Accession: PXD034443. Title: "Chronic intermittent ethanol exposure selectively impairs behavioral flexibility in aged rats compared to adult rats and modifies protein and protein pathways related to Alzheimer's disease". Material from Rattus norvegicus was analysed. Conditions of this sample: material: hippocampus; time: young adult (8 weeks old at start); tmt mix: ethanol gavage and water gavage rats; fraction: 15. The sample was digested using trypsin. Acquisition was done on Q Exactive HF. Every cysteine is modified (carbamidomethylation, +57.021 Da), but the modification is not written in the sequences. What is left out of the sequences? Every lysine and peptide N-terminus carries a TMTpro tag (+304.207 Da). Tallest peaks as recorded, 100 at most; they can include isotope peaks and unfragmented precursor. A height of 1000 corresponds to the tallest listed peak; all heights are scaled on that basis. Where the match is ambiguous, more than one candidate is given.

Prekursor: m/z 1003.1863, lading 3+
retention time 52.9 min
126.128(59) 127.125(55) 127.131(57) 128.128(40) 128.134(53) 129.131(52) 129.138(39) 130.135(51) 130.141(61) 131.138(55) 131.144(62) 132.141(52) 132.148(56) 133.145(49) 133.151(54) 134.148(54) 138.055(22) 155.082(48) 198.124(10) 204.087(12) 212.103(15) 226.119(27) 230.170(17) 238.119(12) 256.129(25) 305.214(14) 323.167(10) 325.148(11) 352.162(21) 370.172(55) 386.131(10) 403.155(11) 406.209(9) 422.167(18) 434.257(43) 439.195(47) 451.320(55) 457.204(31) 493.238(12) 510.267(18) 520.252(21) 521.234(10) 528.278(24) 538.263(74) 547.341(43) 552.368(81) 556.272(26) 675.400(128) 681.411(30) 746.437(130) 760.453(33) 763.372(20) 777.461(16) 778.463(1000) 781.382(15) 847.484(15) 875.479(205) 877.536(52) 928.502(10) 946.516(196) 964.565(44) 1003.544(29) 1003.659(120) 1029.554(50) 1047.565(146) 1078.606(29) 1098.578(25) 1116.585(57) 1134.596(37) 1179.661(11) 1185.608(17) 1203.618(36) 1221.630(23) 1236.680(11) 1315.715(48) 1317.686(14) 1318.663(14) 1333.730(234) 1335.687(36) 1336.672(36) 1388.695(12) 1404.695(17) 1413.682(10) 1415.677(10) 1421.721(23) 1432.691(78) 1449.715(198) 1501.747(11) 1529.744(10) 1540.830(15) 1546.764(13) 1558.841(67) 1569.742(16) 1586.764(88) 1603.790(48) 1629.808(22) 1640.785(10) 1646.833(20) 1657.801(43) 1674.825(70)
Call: ELQAEATSSNNPGAPGTNSVPETK - secure
Modified residues: only the fixed ones; Molecular formula: C114[13C]14H209N31[15N]4O47; Bonds covered: 22 of 23; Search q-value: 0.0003; Observed mass: 3006.537 Da
Assignments: 126.128: reporter, 127.125: reporter, 127.131: reporter, 128.128: reporter, 128.134: reporter, 129.131: reporter, 129.138: reporter, 130.135: reporter, 130.141: reporter, 131.138: reporter, 131.144: reporter, 132.141: reporter, 132.148: reporter, 133.145: reporter, 133.151: reporter, 134.148: reporter, 155.082: PG internal, 212.103: NP internal, 226.119: PGA internal, 238.119: PGT-H2O internal, 256.129: PGT internal, 305.214: intact tag, 370.172: PGTN internal, 403.155: SSNN internal, 434.257: b1, 451.320: y1, 457.204: PGTNS internal, 547.341: b2, 552.368: y2, 556.272: PGTNSV internal, 675.400: b3, 681.411: y3, 746.437: b4, 760.453: y4-H2O, 778.463: y4, 847.484: a5, 875.479: b5, 877.536: y5, 928.502: b6-H2O, 946.516: b6, 964.565: y6, 1029.554: b7-H2O, 1047.565: b7, 1078.606: y7, 1116.585: b8-H2O, 1134.596: b8, 1179.661: y8, 1203.618: b9-H2O, 1221.630: b9, 1236.680: y9, 1315.715: y10-H2O, 1333.730: y10, 1421.721: a11, 1432.691: b11-NH3, 1449.715: b11, 1529.744: b12-NH3, 1540.830: y13-H2O, 1546.764: b12, 1558.841: y13, 1586.764: b13-NH3, 1603.790: b13, 1646.833: a14, 1657.801: b14-NH3, 1674.825: b14